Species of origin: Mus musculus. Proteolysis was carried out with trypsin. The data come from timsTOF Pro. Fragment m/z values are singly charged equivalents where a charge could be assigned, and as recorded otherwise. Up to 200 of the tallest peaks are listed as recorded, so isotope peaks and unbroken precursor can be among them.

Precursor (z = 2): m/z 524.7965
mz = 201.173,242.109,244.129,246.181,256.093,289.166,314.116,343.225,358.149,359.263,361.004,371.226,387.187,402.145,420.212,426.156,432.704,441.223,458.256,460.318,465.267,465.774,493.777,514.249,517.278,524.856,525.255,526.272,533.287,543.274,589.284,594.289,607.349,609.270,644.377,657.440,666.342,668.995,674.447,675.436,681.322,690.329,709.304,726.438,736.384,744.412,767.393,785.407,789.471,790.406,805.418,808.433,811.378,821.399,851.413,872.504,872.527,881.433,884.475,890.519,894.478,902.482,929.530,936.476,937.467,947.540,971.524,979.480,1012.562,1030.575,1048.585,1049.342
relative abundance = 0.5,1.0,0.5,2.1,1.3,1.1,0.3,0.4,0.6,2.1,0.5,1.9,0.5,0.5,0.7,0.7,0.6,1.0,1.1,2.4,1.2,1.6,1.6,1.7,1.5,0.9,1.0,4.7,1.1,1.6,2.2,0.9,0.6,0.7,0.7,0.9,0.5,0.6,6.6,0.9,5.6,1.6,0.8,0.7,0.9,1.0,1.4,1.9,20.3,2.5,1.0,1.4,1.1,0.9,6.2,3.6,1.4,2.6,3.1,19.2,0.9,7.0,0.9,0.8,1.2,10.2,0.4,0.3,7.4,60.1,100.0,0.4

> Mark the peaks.
246.18 y_2 +VK, 359.26 y_3 +L, 674.45 y_5 +K(hib)T, 789.47 y_6 +D, 890.52 y_7 +T, 947.54 y_8 +G, 589.28 b_5, 690.33 b_6 +T, 902.48 b_8 +LV, 872.50 y_7-H2O, 929.53 y_8-H2O, 465.27 y_8-H2O++, 785.41 b_7-H2O, 884.48 b_8-H2O, 1048.59 precursor

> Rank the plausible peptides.
#1 TGTDK(hib)TLVK: probable